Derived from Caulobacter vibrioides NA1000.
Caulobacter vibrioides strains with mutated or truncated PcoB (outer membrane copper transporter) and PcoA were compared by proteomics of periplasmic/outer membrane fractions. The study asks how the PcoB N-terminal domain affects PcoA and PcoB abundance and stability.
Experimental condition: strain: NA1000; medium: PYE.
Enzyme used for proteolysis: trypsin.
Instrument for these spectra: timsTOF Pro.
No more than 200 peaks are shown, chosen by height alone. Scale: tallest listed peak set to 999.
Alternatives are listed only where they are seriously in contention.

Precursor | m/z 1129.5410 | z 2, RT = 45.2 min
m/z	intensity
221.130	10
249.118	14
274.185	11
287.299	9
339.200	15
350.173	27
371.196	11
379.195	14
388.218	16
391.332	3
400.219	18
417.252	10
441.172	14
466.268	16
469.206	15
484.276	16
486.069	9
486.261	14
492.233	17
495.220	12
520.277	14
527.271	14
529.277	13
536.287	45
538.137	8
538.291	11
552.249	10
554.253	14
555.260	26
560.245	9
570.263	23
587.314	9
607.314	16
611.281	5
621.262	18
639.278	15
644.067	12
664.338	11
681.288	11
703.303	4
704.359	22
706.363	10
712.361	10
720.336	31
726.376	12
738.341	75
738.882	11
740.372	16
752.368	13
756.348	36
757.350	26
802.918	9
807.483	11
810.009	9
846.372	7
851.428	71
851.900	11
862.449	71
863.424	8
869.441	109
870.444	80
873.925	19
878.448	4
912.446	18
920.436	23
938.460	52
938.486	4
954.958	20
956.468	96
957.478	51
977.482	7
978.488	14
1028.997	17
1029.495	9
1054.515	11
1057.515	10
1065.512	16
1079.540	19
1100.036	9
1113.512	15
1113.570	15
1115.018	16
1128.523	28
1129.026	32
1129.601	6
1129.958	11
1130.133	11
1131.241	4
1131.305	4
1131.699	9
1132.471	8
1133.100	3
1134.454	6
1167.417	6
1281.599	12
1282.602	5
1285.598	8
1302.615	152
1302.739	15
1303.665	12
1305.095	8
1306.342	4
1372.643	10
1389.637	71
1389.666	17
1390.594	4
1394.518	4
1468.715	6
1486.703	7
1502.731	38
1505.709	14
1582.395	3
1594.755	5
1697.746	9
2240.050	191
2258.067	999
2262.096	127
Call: TTFYGSVLSPNNDPTGAFDVR
Assignment confidence: very high, 99%
Elemental formula: C100H148N26O34
Theoretical neutral mass: 2257.0651 Da
Mass error: +1.0 ppm
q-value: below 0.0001
From protein: TonB-dependent outer membrane receptor (CCNA_01738, A0A0H3C848)
Position in protein: 720-740
Organism: Caulobacter vibrioides
Neutral mass: 2257.067 Da
Order not shown by the fragments: T1-F3, Y4-G5, S6-V7, P10-N12, P14-T15, F18-D19, V20-R21
Peak assignments: 2258.067 [precursor+] | 1302.615 [y12+] | 869.441 [b8+] | 956.468 [b9+] | 870.444 [b8+ 13C] | 738.341 [b7-H2O+] | 862.449 [y8+] | 1389.637 [y13+] | 851.428 [b8-H2O+] | 938.460 [b9-H2O+] | 957.478 [b9+ 13C] | 536.287 [y4+] | 1502.731 [y14+] | 756.348 [b7+] | 350.173 [b3+] | 757.350 [b7+ 13C] | 570.263 [b5+] | 954.958 [y18++] | 607.314 [y5+] | 469.206 [int(TFYG)] | 639.278 [b6-H2O+] | 441.172 [int(PNND)] | 495.220 [b4-H2O+] | 1281.599 [b12+] | 274.185 [y2+] | 664.338 [y6+] | 552.249 [b5-H2O+] | 1285.598 [y12-NH3+] | 977.482 [y9+] | 1282.602 [b12+ 13C] | 1594.755 [b15+]